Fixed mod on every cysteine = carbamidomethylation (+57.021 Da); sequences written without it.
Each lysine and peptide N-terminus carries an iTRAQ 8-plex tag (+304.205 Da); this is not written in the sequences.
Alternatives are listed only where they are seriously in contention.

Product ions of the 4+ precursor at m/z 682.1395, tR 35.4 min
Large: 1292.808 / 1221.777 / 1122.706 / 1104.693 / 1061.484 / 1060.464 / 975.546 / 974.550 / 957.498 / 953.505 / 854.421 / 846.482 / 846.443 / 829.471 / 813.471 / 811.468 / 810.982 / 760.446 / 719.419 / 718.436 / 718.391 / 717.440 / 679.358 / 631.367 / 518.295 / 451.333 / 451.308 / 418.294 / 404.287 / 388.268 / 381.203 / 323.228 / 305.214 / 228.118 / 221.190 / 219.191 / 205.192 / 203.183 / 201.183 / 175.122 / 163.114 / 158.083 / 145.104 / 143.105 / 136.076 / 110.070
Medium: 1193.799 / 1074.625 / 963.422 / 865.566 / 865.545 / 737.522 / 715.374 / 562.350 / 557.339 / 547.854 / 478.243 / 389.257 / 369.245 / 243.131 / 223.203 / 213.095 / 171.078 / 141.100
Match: KQLGSVATGSTLQQSLELTR - highly likely, 90%
Formula: C103[13C]14H205N33[15N]2O38 | Calculated monoisotopic mass: 2724.5595 Da | Precursor mass error: -11.2 ppm | Share of listed intensity explained: 31% | Protein: Gamma-tubulin complex component (TUBGCP2, A0ABI7X071) | Precursor neutral mass: 2724.529 Da | Residues whose order the peaks leave open: L3-S5, T8-Q13, Q14-S15, L18-R20
What each peak is: 389.26 (y(3)); 518.30 (y(4)); 631.37 (y(5)); 846.48 (y(7)); 737.52 (b(1)); 865.57 (b(2)); 1122.71 (b(5)); 1221.78 (b(6)); 1292.81 (b(7)); 957.50 (y(8)-NH3); 1104.69 (b(5)-H2O); 717.44 (b(9)-NH3 2+); 760.45 (b(10)-H2O 2+); 810.98 (b(11)-H2O 2+); 811.47 (b(11)-NH3 2+); 305.21 (cleaved tag)

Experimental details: The sample analysed here came from Felis catus. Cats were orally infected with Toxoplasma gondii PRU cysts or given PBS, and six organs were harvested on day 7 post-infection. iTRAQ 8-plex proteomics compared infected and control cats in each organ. The sample: time: 7 days post-infection. The enzyme used for digestion was trypsin. The peptides were measured on TripleTOF 5600.